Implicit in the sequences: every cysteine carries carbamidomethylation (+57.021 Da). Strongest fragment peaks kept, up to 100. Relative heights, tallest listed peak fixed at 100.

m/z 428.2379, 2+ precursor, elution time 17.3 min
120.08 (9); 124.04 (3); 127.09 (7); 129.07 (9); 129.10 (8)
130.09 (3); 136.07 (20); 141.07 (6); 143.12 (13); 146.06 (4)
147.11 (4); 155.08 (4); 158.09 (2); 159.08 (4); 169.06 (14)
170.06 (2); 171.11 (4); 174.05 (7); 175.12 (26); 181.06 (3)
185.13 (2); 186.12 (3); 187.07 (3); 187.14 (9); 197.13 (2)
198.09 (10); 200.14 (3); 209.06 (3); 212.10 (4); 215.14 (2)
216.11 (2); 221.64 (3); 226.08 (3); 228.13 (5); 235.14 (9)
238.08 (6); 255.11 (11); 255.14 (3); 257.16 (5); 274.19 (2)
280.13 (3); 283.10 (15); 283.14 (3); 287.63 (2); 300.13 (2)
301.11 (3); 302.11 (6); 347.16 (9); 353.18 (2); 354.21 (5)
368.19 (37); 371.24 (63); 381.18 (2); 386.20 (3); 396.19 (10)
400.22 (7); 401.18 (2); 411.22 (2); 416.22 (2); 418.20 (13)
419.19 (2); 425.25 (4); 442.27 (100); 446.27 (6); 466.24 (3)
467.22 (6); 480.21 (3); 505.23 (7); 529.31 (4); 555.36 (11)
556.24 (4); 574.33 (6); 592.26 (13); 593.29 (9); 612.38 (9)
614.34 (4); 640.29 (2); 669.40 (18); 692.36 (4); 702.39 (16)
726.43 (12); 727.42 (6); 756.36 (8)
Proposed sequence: EGGGIAPVR, 0.99
Molecular formula: C36H62N12O12; Theoretical neutral mass: 854.4610 Da; Error: +0.3 ppm; Bonds covered: 8 of 8; Residues the ladder does not order: none
Annotation: 442.27 y4; 371.24 y3; 175.12 y1; 669.40 y7; 283.10 b4-18; 169.06 b2-18; 143.12 internal GI-28; 726.43 y8; 555.36 y5; 396.19 b5-18; 612.38 y6; 467.22 b6-18; 354.21 y3-17; 228.13 internal GGI; 257.16 y2-17; 171.11 internal GI; 159.08 a2; 425.25 y4-17; 226.08 b3-18; 221.64 y4^2; 187.07 b2; 301.11 b4; 185.13 internal IA; 197.13 internal PV; 274.19 y2; 158.09 y1-17

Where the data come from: The sample under study is from Caenorhabditis elegans. Recorded for this sample: material: embryos; treatment: heat stress (26 °C); extract: GFP-Trap immunoprecipitation. The proteins underwent trypsin digestion. The instrument was Orbitrap Exploris 480, and the fragmentation method was HCD.